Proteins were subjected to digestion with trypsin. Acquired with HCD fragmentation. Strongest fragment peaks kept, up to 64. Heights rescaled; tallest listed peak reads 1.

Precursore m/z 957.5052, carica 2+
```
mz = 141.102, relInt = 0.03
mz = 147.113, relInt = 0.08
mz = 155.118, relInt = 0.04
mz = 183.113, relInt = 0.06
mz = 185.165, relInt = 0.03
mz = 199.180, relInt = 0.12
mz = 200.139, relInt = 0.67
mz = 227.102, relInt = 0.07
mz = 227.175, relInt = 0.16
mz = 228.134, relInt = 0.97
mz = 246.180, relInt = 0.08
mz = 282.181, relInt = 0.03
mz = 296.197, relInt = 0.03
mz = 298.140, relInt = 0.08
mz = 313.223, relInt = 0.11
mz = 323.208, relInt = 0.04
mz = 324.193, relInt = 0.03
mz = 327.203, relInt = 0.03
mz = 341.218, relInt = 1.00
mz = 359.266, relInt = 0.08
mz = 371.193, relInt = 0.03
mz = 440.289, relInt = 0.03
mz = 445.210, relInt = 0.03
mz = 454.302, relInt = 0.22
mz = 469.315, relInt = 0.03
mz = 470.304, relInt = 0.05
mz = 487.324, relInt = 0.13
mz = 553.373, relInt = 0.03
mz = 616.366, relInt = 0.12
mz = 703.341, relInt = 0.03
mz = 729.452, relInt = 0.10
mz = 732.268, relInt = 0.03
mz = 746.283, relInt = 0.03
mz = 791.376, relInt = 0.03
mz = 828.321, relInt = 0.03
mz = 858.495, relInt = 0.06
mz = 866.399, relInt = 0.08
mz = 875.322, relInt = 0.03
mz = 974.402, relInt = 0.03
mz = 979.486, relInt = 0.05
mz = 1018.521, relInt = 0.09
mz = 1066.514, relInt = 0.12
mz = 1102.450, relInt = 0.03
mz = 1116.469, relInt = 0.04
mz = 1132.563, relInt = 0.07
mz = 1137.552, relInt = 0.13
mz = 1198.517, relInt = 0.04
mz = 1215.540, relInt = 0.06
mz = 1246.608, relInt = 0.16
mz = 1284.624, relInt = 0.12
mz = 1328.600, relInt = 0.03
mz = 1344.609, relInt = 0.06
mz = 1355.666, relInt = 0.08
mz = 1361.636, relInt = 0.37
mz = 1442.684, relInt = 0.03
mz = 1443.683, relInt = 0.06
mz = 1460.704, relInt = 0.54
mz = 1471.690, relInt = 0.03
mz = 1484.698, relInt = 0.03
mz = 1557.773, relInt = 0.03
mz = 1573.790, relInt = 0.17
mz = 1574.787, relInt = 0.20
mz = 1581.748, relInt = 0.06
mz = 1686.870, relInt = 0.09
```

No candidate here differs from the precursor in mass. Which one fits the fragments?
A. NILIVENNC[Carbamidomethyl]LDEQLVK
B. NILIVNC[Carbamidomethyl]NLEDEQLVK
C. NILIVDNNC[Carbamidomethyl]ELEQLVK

C
Matching b and y ions: 13 for A, 13 for B and 18 for C.

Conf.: 0.99
Annotated peaks: y1 147.113, y2 246.180, y3 359.266, y4 487.324, y5 616.366, y6 729.452, y7 858.495, y8 1018.521, y9 1132.563, y10 1246.608, y11 1361.636, y12 1460.704, y13 1573.790, y14 1686.870, b2 228.134, b3 341.218, b4 454.302, b5 553.373, y4-H2O 469.315, y11-NH3 1344.609, y12-H2O 1442.684, y12-NH3 1443.683, b3-H2O 323.208, b3-NH3 324.193, a2 200.139, a3 313.223, IL-CO internal 199.180, IL internal 227.175, LEQ internal 371.193, y13 13C 1574.787